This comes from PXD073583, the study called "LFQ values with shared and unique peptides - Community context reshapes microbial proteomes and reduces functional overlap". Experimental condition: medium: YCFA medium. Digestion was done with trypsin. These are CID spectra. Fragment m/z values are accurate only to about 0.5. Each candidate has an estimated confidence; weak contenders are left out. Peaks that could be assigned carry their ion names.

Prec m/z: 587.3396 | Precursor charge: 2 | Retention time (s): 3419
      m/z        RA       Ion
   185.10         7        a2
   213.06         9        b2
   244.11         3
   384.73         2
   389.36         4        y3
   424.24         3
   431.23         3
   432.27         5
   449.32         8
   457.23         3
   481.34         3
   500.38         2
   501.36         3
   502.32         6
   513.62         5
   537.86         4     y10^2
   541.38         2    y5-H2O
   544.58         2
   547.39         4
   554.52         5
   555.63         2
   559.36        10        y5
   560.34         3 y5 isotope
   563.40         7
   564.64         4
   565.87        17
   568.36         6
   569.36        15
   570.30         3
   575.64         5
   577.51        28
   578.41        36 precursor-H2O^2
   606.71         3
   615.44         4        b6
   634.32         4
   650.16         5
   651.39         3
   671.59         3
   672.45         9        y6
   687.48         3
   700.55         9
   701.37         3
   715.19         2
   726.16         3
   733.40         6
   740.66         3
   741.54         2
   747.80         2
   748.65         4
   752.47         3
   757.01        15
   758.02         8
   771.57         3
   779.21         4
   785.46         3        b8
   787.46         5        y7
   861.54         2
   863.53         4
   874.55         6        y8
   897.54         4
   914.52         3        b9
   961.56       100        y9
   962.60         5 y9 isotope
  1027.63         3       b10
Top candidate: VISSDLGLELK
Probability: 0.99
Mods: none; Chemical formula: C52H92N12O18; Monoisotopic mass: 1172.6653 Da; Precursor error: -0.5 ppm; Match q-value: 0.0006; Residues whose order the peaks leave open: G7-L8